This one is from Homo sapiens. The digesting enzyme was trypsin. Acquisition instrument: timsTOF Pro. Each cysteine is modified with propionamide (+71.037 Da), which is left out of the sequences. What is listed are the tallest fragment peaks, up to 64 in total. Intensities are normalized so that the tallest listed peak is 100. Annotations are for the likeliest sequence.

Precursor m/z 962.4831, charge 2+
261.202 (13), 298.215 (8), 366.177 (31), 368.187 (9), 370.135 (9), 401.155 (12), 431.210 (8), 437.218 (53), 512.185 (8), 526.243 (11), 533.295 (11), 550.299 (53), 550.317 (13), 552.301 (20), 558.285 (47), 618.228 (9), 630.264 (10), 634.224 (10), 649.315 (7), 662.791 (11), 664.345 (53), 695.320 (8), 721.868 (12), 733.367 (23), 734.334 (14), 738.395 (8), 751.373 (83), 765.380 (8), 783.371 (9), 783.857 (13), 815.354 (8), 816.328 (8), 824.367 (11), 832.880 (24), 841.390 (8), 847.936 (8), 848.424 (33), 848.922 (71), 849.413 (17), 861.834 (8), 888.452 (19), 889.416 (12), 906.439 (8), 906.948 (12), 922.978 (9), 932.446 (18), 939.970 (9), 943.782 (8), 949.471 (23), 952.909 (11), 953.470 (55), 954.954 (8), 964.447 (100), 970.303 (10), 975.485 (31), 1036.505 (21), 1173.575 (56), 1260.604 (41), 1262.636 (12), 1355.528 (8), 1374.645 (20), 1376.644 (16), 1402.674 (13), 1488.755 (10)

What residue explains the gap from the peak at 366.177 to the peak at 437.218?
The difference is 71.041, which corresponds to alanine (A), residue mass 71.037.

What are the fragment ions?
y7 888.452, y8 975.485, y10 1173.575, y11 1260.604, y12 1374.645, b3 366.177, b4 437.218, b5 550.299, b6 664.345, b7 751.373, b8 848.424, b9 949.471, b10 1036.505, b15^2 832.880, b16^2 889.416, b7-H2O 733.367, b7-NH3 734.334, b9-NH3 932.446, b11-H2O^2 558.285, b15-NH3^2 824.367, parent-H2O^2 953.470

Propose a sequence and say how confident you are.
* LDHALNSPTSPCEEVIK: 99%